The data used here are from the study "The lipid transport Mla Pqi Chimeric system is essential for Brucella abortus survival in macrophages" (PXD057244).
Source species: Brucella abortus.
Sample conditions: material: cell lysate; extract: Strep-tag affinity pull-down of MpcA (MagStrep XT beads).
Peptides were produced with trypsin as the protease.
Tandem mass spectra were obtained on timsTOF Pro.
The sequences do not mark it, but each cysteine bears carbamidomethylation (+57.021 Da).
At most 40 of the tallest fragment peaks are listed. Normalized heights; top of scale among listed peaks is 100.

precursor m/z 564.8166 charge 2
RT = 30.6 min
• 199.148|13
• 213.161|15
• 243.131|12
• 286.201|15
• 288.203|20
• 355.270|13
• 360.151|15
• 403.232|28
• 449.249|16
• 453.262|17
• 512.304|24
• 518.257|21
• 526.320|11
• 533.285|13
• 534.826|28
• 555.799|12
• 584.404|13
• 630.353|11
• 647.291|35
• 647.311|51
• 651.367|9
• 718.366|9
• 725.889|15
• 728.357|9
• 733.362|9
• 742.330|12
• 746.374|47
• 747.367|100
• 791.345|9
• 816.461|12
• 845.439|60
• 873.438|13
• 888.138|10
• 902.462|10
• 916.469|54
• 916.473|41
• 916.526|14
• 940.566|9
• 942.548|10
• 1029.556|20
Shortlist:
1) VLAVVEN[Deamidated]DLR, probability 99%
Modified residues: deamidation on N7 | Chemical formula: C49H85N13O17 | Calculated mass: 1127.6186 Da | Precursor error: +0.0 ppm | Bonds covered: 8 of 9 | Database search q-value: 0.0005 | Measured neutral mass: 1127.619 Da | Order not fixed by the main ion series: L9-R10
Peak identities: y2 = 288.203, y3 = 403.232, y4 = 518.257, y5 = 647.291, y6 = 746.374, y7 = 845.439, y8 = 916.473, y9 = 1029.556, b2 = 213.161, y6-H2O = 728.357